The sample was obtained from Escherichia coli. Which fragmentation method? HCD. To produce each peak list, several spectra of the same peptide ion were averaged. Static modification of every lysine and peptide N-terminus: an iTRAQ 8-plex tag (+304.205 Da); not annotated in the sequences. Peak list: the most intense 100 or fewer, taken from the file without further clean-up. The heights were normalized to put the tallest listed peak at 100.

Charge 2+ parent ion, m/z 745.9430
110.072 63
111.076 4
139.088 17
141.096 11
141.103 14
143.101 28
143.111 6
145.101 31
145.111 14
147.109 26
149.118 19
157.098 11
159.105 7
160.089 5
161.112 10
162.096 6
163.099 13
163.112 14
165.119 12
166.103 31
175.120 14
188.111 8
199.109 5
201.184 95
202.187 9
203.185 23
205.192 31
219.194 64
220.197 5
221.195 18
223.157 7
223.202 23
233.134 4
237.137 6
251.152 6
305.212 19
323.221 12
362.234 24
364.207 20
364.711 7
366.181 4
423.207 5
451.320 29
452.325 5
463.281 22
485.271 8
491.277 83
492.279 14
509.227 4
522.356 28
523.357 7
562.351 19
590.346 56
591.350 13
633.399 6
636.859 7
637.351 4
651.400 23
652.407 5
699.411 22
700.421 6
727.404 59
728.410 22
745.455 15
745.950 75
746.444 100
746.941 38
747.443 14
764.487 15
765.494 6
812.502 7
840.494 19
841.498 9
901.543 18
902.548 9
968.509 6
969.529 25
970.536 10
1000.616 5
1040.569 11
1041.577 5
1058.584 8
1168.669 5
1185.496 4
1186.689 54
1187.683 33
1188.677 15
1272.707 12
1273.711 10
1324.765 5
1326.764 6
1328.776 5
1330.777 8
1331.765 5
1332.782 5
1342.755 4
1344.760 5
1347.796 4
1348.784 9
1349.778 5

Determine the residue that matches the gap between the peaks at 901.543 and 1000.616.
Observed 99.073, residue mass 99.068, matched to valine (V).

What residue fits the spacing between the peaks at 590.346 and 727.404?
The peaks are 137.058 apart, matching histidine (H) with residue mass 137.059.

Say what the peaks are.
[(451.320, "y1 +K"), (522.356, "y2 +A"), (651.400, "y3 +E"), (764.487, "y4 +I"), (901.543, "y5 +H"), (1000.616, "y6 +V"), (362.234, "b1 +G"), (491.277, "b2 +E"), (590.346, "b3 +V"), (727.404, "b4 +H"), (364.207, "b4²⁺"), (840.494, "b5 +I"), (969.529, "b6 +E"), (485.271, "b6²⁺"), (1040.569, "b7 +A"), (463.281, "a2"), (562.351, "a3"), (699.411, "a4"), (812.502, "a5"), (745.950, "prec²⁺"), (366.181, "internal EVH"), (110.072, "imm H"), (305.212, "whole tag"), (111.076, "imm H M+1"), (364.711, "b4²⁺ M+1"), (452.325, "y1 M+1"), (492.279, "b2 M+1"), (523.357, "y2 M+1"), (591.350, "b3 M+1"), (652.407, "y3 M+1"), (700.421, "a4 M+1"), (728.410, "b4 M+1"), (746.444, "prec²⁺ M+1"), (746.941, "prec²⁺ M+2"), (747.443, "prec²⁺ M+3"), (765.494, "y4 M+1"), (841.498, "b5 M+1"), (902.548, "y5 M+1"), (970.536, "b6 M+1"), (1041.577, "b7 M+1")]

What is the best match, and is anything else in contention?
GEVHIEAK
How sure: 99%
Other candidates: n/a

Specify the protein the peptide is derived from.
Dimethyl sulfoxide reductase DmsA (dmsA, P18775), residues 749 to 756.

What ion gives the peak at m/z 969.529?
The peak at m/z 969.529 comes from b6, that is, the first 6 residues (GEVHIE), charge 1+.

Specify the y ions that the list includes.
y1, y2, y3, y4, y5 and y6.

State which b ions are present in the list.
b1, b2, b3, b4, b5, b6 and b7.